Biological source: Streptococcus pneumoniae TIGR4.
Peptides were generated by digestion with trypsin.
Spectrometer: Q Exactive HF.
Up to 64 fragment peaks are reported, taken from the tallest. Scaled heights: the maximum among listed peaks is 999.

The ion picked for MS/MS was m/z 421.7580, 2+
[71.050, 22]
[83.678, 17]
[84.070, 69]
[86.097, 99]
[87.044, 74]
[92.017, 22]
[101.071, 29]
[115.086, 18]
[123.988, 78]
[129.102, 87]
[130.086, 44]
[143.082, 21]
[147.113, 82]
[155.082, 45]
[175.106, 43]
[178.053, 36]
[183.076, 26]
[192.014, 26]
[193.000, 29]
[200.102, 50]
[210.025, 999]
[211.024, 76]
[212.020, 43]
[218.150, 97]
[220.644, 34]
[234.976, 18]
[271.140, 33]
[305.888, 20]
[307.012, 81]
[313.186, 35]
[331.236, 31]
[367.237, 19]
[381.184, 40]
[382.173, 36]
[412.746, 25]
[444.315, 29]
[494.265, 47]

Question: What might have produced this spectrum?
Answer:
1) QAAQLIAK, 99%

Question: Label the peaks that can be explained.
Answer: y1 +K (147.113); y2 +A (218.150); y3 +I (331.236); y4 +L (444.315); b2 +QA (200.102); b3 +A (271.140); y1-H2O (129.102); y1-NH3 (130.086); b2-NH3 (183.076); b4-H2O (381.184); b4-NH3 (382.173); b5-H2O (494.265); a1 (101.071); prec-H2O^2+ (412.746); int AQL (313.186); imm(L/I) (86.097)

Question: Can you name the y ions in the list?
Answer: y1, y2, y3 and y4.